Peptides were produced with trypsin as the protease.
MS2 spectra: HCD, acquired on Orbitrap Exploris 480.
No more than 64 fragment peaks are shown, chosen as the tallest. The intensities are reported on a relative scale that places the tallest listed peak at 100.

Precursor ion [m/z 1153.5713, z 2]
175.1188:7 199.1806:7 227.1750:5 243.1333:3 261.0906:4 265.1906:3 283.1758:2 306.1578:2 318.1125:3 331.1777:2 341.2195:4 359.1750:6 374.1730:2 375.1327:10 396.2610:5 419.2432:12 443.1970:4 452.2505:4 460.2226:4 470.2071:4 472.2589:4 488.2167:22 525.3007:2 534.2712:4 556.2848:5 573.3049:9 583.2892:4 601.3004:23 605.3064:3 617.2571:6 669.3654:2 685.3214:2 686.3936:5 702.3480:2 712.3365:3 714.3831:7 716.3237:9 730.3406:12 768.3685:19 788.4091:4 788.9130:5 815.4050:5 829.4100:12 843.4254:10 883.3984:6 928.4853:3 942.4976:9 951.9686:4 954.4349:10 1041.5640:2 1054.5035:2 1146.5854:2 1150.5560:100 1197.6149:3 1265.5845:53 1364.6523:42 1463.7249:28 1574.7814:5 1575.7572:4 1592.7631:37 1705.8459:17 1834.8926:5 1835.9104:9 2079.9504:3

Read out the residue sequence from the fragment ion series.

Precursor (2+) at m/z 1153.5713: neutral mass 2305.128 Da.

y series, read from the C-terminus, beginning at water plus a proton (19.018):
y1 175.1188: +156.1010 = R
y2 306.1578: +131.0390 = M
y3 419.2432: +113.0854 = L/I
y4 534.2712: +115.0280 = D
y5 605.3064: +71.0352 = A
y6 768.3685: +163.0621 = Y
y7 883.3984: +115.0299 = D
y8 954.4349: +71.0365 = A
y10 1150.5560: +196.1211 = a mass that would fit P + V
y11 1265.5845: +115.0285 = D
y12 1364.6523: +99.0678 = V
y13 1463.7249: +99.0726 = V
y14 1592.7631: +129.0382 = E
y15 1705.8459: +113.0828 = L/I
y16 1834.8926: +129.0467 = E
Difference between MH+ and the last y ion: 471.24 = a gap (residues unknown)

b series read N-terminus first; origin at a proton (1.007):
b2 227.1750: +226.1677 = maybe L/I + L/I
b ion 341.2195: +114.0445 = maybe N, or G + G
b ion 472.2589: +131.0394 = M
b ion 601.3004: +129.0415 = E
b ion 714.3831: +113.0827 = L/I
b ion 843.4254: +129.0423 = E
b ion 942.4976: +99.0722 = V
b ion 1041.5640: +99.0664 = V

That gives {226.1677}{114.0445}MELEVVD{196.1211}ADYADLMR; these steps do not settle the rest. Leu and Ile weigh the same, so both are written L.

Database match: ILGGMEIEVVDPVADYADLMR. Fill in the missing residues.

Gap 226.1677 -> IL (226.168)
Gap 114.0445 -> GG (114.043)
Gap 196.1211 -> PV (196.121)
Calculated mass 2305.133 Da; observed 2305.128 Da.

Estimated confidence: high
Peak identities: 1150.5560 y10+ | 1265.5845 y11+ | 1364.6523 y12+ | 1592.7631 y14+ | 1463.7249 y13+ | 601.3004 b6+ | 768.3685 y6+ | 1705.8459 y15+ | 419.2432 y3+ | 843.4254 b8+ | 375.1327 GGME internal | 954.4349 y8+ | 942.4976 b9+ | 1835.9104 y16+ M+1 | 573.3049 a6+ | 714.3831 b7+ | 175.1188 y1+ | 199.1806 a2+ | 359.1750 LGGM internal | 883.3984 y7+ | 227.1750 b2+ | 686.3936 a7+ | 1834.8926 y16+ | 583.2892 b6-H2O+ | 472.2589 b5+ | 261.0906 ME internal | 534.2712 y4+ | 341.2195 b4+ | 605.3064 y5+ | 318.1125 GME internal | 243.1333 EI internal | 1041.5640 b10+ | 306.1578 y2+ | 374.1730 MEI internal